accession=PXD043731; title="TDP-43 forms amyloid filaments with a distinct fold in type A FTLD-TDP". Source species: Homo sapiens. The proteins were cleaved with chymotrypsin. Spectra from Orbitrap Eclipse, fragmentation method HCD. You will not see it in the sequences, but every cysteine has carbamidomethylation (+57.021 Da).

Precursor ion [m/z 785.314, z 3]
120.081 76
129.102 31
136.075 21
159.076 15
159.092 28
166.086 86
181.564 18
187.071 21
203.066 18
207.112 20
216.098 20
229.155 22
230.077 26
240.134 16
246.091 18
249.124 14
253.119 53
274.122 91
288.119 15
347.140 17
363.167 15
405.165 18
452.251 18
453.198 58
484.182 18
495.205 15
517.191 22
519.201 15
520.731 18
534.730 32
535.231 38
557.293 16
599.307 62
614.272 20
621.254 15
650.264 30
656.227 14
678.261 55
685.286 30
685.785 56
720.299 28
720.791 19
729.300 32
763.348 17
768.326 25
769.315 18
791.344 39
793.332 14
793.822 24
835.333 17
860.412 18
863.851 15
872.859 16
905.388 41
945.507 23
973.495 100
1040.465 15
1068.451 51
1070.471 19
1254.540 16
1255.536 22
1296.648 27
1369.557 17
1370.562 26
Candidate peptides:
1) SGSHDGHINYWDSETGENDSF	99%
Molecular formula: C99H132N28O40 | Source protein: WD repeat-containing protein 1 (WDR1, O75083) | Residues: 339-359 | Organism: Homo sapiens
Ions assigned:
120.081: immonium F
136.075: immonium Y
159.092: immonium W
166.086: y1
253.119: y2
288.119: internal ETG
453.198: b9++
484.182: b5
534.730: b10++
535.231: b10++ isotope
650.264: a7
678.261: b7
685.286: b12++
763.348: a8
791.344: b8
835.333: b15-NH3++
863.851: b16-NH3++
905.388: b9
1068.451: b10
1254.540: b11
1255.536: b11 isotope
1369.557: b12
1370.562: b12 isotope